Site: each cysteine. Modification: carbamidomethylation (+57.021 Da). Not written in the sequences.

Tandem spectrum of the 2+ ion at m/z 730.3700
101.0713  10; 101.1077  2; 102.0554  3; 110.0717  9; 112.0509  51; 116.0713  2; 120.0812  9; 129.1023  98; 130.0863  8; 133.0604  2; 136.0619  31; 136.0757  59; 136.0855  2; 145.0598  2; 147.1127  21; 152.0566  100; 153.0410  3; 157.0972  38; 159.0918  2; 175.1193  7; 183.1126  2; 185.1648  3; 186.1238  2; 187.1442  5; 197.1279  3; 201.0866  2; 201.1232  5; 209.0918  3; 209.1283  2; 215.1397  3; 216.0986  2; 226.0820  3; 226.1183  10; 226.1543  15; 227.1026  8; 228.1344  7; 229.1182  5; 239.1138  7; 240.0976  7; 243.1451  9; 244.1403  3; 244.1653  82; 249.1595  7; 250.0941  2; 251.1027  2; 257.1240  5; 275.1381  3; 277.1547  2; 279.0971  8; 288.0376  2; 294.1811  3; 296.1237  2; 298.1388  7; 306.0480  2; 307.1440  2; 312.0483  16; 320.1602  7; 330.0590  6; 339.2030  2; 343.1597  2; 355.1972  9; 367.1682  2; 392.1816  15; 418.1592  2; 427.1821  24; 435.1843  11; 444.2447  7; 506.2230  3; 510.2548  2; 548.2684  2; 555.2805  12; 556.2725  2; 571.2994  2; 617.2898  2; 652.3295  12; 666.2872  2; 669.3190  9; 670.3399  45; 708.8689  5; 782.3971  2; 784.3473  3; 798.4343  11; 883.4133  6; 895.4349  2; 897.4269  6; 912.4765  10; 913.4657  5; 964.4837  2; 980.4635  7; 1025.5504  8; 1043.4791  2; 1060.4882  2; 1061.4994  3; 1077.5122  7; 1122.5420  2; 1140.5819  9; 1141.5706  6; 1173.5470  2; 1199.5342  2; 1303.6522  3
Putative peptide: [Carbamyl]-IYDLNKPEAEPK, probability 90%
Modifications: carbamylation on the N-terminus
Chemical formula: C65H102N16O22
Error: -6.9 ppm
Observed mass: 1458.725 Da
Order taken from the database: P7-E8, A9-E10
Interpreted peaks:
- 147.11: y1+
- 244.17: y2+
- 444.24: y4+
- 670.34: y6+
- 798.43: y7+
- 912.48: y8+
- 1140.58: y10+
- 1303.65: y11+
- 652.33: y11++
- 157.10: b1+
- 320.16: b2+
- 435.18: b3+
- 548.27: b4+
- 130.09: y1-NH3+
- 226.15: y2-H2O+
- 355.20: y3-H2O+
- 555.28: y5-H2O+
- 129.10: a1+
- 201.09: int(EA)
- 201.12: int(DL-CO)
- 209.09: int(PE-H2O)
- 227.10: int(PE)
- 228.13: int(LN)
- 229.12: int(DL)
- 243.15: int(NK)
- 251.10: int(YD-CO)
- 279.10: int(YD)
- 298.14: int(PEA)
- 343.16: int(DLN)
- 392.18: int(YDL)
- 427.18: int(PEAE)
- 506.22: int(YDLN)
- 101.11: imm K
- 102.06: imm E
- 136.08: imm Y

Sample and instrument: Biological source: Homo sapiens. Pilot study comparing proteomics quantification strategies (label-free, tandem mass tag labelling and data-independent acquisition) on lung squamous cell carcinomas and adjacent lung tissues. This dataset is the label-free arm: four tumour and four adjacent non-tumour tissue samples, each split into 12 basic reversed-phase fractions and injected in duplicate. Digestion was done with trypsin. MS/MS fragmentation: HCD.